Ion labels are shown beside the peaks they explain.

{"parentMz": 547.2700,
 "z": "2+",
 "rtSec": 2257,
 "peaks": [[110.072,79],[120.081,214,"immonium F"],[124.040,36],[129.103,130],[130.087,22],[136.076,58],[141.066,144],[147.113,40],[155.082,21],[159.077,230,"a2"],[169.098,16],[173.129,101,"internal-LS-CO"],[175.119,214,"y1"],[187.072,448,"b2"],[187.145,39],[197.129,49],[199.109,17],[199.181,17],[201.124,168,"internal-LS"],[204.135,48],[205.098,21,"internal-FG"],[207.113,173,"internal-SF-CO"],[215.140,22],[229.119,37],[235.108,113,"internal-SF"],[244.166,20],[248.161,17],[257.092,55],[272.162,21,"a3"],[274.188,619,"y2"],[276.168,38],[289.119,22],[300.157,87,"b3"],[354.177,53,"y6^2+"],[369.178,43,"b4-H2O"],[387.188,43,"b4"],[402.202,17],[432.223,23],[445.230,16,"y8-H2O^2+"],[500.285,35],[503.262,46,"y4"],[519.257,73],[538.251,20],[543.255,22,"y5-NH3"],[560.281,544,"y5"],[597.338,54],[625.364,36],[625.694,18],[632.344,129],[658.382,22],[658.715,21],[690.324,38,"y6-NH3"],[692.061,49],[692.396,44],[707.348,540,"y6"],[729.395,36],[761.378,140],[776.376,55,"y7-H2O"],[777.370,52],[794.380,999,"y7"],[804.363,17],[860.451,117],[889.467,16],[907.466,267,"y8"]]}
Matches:
1. GELSFGNDVR | 99%
Mods: none
Error: +5.0 ppm
Share of listed intensity explained: 73%
Bonds covered: 7 of 9
Source protein: Protein FAM43A (FAM43A, Q8N2R8)
Neutral mass: 1092.525 Da
Residues the ladder does not order: G1-E2, N7-D8

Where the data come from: The biological material was derived from Homo sapiens. For these spectra the fragmentation method was HCD.